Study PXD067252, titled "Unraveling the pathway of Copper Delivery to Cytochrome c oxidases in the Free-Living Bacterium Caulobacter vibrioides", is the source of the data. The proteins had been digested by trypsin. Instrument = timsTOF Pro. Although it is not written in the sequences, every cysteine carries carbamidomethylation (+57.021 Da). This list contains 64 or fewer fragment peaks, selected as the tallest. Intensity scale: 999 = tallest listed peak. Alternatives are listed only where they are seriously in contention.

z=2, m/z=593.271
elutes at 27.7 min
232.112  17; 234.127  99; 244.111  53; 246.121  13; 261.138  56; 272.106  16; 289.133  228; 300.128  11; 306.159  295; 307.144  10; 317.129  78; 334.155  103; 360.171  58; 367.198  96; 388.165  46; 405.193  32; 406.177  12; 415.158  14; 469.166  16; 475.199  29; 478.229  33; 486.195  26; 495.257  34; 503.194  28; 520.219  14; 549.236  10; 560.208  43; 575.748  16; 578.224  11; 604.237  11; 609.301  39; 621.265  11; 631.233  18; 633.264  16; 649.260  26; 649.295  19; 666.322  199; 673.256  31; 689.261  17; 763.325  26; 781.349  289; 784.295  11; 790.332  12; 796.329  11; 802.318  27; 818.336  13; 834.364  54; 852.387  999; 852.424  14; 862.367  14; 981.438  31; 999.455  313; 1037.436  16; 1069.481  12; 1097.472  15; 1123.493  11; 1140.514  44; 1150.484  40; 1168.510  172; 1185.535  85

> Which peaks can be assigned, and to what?
367.198 (y3 +YGK), 495.257 (y4 +Q), 609.301 (y5 +N), 666.322 (y6 +G), 781.349 (y7 +D), 852.387 (y8 +A), 999.455 (y9 +F), 334.155 (b2 +WF), 405.193 (b3 +A), 520.219 (b4 +D), 478.229 (y4-NH3), 649.295 (y6-NH3), 981.438 (y9-H2O), 802.318 (b7-NH3), 306.159 (a2), 1185.535 (precursor), 300.128 (int(GNQ)), 415.158 (int(DGNQ))

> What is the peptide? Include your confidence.
WFADGNQYGK (prob. 0.99)

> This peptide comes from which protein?
Small ribosomal subunit protein uS3 (rpsC, B8H4E0), residues 22 to 31.

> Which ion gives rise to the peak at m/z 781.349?
For m/z 781.349, the assignment is y7: the last 7 residues (DGNQYGK), charge 1+.